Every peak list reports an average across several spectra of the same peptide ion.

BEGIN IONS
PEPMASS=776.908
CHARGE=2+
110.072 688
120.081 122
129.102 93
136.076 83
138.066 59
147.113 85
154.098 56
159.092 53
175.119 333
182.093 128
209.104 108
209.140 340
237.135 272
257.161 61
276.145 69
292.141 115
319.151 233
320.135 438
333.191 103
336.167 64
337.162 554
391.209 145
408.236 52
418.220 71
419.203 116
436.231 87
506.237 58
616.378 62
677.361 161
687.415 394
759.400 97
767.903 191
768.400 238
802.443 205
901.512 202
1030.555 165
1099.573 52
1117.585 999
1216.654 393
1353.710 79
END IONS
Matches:
#1 QAHVSEVDAATGIVR 0.99
Calculated mass: 1551.8005 Da | Matched intensity: 85% | Bond coverage: 9 of 14 | Organism: Escherichia coli | Stretches of unproven order: Q1-A2, A10-V14
Peaks accounted for: 110.07 imm. H, 175.12 y1, 182.09 b2-H2O, 209.10 int. AH, 209.14 int. HV-CO, 237.14 int. HV, 257.16 y2-NH3, 319.15 b3-H2O, 320.14 b3-NH3, 337.16 b3, 408.24 a4, 418.22 b4-H2O, 419.20 b4-NH3, 436.23 b4, 506.24 b5-NH3, 616.38 y6, 677.36 y13++, 687.42 y7, 767.90 precursor-H2O++, 768.40 precursor-NH3++, 802.44 y8, 901.51 y9, 1030.56 y10, 1099.57 y11-H2O, 1117.59 y11, 1216.65 y12, 1353.71 y13

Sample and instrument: Material from Escherichia coli was analysed. Fragmentation by HCD.